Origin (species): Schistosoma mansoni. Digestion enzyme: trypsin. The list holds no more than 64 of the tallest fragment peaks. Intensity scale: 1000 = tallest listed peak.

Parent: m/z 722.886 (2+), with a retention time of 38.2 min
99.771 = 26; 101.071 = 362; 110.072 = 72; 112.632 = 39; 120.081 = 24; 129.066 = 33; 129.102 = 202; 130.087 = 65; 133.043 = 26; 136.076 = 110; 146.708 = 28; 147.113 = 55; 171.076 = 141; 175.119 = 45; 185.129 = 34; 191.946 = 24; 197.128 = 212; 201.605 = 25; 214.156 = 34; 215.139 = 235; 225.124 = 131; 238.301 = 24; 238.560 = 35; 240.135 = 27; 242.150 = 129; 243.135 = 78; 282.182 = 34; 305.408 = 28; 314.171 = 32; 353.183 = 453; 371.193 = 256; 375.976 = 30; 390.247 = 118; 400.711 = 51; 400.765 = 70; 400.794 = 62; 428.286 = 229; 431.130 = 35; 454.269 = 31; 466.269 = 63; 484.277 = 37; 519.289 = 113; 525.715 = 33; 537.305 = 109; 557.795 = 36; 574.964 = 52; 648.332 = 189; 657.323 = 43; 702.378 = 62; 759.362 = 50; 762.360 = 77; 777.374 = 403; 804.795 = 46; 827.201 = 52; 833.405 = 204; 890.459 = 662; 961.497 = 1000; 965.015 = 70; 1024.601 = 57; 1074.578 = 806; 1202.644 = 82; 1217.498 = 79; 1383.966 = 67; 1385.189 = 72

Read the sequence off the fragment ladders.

The precursor ion at m/z 722.886 carries charge 2+, so its neutral mass is 1443.757 Da.

Starting from water plus a proton (19.018), the y series reads from the C-terminus:
y1 147.113: +128.095 = K
y3 390.247: +243.134 = a mass that would fit D + K, or R + S
y4 519.289: +129.042 = E
y5 648.332: +129.043 = E
y6 777.374: +129.042 = E
y7 890.459: +113.085 = L/I
y8 961.497: +71.038 = A
y9 1074.578: +113.081 = L/I
y10 1202.644: +128.066 = Q
Remaining mass between the last y ion and MH+: 242.12 = a mass that would fit E + L/I, or K + N, or N + Q

For the b series, read from the N-terminus and start from a proton (1.007):
b2 243.135: +242.128 = a mass that would fit E + L/I, or K + N
b3 371.193: +128.058 = Q
b4 484.277: +113.084 = L/I

So far the sequence reads <242.128>QLALEEE<243.134>K, with masses in place of the unread parts. Read L as L or I.

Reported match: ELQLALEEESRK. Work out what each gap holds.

The gap of 242.128 is EL, calculated 242.127.
The gap of 243.134 is SR, calculated 243.133.
The whole peptide comes to 1443.757 Da, against 1443.757 measured.

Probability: 0.99
Fragment matches:
101.071: Q immonium
129.102: y1-H2O
130.087: y1-NH3
147.113: y1
185.129: LA internal
214.156: LQ-CO internal
215.139: a2
225.124: b2-H2O
242.150: LQ internal
243.135: b2
314.171: ALE internal
353.183: b3-H2O
371.193: b3
390.247: y3
466.269: b4-H2O
484.277: b4
519.289: y4
537.305: b5-H2O
648.332: y5
759.362: y6-H2O
777.374: y6
890.459: y7
961.497: y8
1074.578: y9
1202.644: y10